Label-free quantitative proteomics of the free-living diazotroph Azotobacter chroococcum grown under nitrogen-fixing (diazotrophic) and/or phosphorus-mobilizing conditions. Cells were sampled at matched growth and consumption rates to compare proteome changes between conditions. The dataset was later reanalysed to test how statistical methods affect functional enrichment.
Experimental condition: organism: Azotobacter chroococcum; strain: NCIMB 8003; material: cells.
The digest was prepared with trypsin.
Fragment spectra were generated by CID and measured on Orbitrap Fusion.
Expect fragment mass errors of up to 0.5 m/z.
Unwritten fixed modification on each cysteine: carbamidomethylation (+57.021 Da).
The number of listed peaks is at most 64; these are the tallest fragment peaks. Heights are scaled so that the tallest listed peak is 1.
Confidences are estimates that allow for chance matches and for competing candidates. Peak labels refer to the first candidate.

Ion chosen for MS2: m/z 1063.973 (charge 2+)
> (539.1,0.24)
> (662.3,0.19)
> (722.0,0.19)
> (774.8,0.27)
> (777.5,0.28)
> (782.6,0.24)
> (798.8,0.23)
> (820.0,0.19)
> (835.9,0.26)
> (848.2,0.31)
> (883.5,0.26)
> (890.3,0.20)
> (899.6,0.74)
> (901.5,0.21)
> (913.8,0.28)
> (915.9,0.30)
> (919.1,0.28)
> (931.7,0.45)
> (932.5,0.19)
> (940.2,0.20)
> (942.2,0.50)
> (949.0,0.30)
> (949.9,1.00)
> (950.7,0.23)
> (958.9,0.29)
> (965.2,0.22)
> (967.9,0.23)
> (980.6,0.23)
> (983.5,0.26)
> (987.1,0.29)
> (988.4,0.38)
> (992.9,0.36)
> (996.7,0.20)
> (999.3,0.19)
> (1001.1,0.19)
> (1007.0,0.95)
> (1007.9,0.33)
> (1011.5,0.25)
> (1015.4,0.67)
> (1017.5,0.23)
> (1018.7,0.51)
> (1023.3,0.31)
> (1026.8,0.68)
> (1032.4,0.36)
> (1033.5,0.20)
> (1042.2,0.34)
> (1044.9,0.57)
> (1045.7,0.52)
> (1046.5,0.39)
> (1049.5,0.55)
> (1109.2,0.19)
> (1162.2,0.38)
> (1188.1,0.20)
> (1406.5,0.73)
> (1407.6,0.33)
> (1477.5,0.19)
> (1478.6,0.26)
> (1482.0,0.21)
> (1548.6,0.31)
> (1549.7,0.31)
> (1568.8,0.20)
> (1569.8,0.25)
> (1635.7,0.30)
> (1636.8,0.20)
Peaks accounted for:
* 1032.4 = b10-NH3
* 1033.5 = b10-NH3 iso1
* 1049.5 = b10
* 1406.5 = b13
* 1407.6 = b13 iso1
* 1477.5 = b14
* 1548.6 = b15
* 1549.7 = b15 iso1
* 1635.7 = b16
* 1636.8 = b16 iso1
Match: QNASTGDEFVEEVAASEASEG - strong, 90%
Chemical formula: C86H131N23O40 | Explained intensity: 16% | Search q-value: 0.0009 | Neutral mass: 2125.931 Da | Order not shown by the fragments: Q1-V10, E11-V13, E17-G21